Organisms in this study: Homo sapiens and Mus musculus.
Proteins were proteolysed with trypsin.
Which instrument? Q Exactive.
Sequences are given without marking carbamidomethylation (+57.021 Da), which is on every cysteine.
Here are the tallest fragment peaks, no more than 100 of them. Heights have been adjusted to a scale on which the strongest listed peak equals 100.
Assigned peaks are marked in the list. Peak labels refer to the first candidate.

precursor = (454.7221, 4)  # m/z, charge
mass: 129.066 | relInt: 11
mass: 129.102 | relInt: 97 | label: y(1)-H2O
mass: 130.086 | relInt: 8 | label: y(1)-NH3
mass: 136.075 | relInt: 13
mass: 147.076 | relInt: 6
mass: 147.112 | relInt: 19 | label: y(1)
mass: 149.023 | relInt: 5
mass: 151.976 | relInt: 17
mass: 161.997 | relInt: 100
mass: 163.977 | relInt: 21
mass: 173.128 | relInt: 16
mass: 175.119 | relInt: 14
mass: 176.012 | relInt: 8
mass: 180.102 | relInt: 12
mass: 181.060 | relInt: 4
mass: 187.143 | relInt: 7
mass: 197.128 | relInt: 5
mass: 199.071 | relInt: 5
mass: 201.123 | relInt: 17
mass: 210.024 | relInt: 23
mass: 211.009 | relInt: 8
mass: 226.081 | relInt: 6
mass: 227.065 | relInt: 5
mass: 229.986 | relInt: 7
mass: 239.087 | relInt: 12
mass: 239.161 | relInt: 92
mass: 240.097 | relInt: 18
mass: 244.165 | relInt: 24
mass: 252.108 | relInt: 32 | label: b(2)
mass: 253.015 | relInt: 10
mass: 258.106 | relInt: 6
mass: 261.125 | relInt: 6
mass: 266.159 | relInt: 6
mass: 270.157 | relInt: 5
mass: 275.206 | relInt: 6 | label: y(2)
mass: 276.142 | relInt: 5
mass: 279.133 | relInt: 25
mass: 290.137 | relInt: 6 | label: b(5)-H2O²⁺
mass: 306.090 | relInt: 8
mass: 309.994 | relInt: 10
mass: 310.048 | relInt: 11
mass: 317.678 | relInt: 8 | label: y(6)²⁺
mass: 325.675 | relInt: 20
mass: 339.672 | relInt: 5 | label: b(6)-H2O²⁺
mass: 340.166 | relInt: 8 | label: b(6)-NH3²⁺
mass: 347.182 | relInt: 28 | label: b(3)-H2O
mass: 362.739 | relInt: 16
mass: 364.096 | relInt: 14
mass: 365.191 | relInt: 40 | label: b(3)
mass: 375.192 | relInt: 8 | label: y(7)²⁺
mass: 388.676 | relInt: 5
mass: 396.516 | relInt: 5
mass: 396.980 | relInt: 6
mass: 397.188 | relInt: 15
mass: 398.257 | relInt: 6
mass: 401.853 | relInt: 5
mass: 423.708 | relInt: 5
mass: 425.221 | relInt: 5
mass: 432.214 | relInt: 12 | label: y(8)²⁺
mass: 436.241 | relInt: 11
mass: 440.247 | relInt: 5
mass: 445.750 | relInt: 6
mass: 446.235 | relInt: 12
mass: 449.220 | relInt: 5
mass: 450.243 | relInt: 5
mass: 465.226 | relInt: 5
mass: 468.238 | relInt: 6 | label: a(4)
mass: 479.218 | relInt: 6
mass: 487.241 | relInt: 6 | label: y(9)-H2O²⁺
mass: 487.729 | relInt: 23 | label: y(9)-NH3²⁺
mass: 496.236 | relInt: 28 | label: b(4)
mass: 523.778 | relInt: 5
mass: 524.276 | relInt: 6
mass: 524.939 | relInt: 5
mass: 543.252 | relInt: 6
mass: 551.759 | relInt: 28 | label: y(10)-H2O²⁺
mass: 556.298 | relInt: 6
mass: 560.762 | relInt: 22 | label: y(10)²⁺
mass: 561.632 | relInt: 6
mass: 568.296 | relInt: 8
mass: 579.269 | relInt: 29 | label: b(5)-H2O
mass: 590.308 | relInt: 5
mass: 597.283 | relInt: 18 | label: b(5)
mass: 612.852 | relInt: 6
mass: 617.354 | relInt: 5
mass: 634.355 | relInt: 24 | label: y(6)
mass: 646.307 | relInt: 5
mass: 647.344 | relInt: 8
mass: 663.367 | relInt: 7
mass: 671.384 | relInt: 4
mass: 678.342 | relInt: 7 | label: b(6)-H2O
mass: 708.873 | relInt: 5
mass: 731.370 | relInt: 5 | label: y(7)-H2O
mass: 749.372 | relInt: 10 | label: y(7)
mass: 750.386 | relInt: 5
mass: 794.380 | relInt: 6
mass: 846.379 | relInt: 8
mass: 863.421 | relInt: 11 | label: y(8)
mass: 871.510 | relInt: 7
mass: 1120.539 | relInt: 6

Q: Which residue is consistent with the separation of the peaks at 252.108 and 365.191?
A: Subtraction gives 113.083, which matches the residue mass of leucine or isoleucine (L/I) (113.084).

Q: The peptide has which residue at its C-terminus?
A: Lysine [K].

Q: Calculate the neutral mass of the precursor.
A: (m/z − 1.00728) × 4 = 1814.859 Da.

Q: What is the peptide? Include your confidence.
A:
- HNLMTVEQNN[Deamidated]GSSQKK, almost certain, 99%